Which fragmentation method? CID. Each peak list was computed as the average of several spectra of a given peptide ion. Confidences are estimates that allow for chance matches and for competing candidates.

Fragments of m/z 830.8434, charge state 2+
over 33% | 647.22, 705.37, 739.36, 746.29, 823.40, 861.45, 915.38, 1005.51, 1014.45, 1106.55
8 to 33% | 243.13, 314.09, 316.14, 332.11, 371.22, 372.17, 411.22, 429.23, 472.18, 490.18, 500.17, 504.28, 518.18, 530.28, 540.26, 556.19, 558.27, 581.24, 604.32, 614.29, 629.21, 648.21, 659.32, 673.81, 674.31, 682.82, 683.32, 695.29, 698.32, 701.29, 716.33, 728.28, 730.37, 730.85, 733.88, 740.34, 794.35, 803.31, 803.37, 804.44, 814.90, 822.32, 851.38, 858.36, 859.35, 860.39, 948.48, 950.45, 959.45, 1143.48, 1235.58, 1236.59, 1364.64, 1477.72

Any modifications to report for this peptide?
Yes, record oxidation on M11.

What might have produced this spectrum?
ESDWEVGYNAM(+15.99)TDK
Confidence: confident

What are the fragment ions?
332.11  b3
490.18  a4
500.17  b4-H2O
518.18  b4
629.21  b5-H2O
647.22  b5
648.21  b5 iso1
695.29  y6
728.28  b6-H2O
746.29  b6
803.31  b7
822.32  prec-NH3^2
851.38  y8-CH4SO
858.36  y7
859.35  y7 iso1
915.38  y8
950.45  y9-CH4SO
1014.45  y9
1143.48  y10

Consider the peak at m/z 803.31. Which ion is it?
The ion at m/z 803.31 is b7, corresponding to the first 7 residues (ESDWEVG), charge 1+.

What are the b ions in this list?
b3, b4, b5, b6 and b7.